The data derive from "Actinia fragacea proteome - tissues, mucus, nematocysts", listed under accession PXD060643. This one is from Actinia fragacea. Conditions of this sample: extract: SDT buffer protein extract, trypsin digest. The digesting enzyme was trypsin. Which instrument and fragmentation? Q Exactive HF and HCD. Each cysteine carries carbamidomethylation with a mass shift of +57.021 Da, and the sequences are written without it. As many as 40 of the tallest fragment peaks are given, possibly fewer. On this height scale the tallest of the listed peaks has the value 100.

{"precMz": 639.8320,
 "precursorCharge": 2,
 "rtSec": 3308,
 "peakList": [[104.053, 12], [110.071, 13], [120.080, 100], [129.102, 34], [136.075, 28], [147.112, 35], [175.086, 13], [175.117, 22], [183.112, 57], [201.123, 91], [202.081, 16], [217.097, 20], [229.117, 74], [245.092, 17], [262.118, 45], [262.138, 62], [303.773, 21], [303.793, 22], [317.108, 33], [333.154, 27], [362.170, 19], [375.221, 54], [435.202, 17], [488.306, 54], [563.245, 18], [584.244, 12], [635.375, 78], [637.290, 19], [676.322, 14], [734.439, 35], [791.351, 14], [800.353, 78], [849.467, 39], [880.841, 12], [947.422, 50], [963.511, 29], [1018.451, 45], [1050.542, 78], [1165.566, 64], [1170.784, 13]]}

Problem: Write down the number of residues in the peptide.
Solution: Peptide length = 11 residues.

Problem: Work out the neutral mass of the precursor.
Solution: In daltons, 1277.649, from (m/z − 1.00728) × 2.

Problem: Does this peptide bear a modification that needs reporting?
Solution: No.

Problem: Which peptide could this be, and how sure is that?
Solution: LDSNDVFILDK
Estimated confidence: confident, 99%

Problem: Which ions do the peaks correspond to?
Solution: 120.080 [imm. F]; 129.102 [y1-H2O]; 147.112 [y1]; 201.123 [a2]; 202.081 [internal SN]; 229.117 [b2]; 262.138 [y2]; 317.108 [internal DSN]; 362.170 [internal DVF]; 375.221 [y3]; 488.306 [y4]; 635.375 [y5]; 734.439 [y6]; 791.351 [b7]; 849.467 [y7]; 963.511 [y8]; 1050.542 [y9]; 1165.566 [y10]

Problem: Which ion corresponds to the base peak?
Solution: At m/z 120.080: imm. F, corresponding to the immonium ion of phenylalanine.

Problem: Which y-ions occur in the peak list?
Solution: y1, y2, y3, y4, y5, y6, y7, y8, y9 and y10.

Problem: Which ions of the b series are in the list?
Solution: b2 and b7.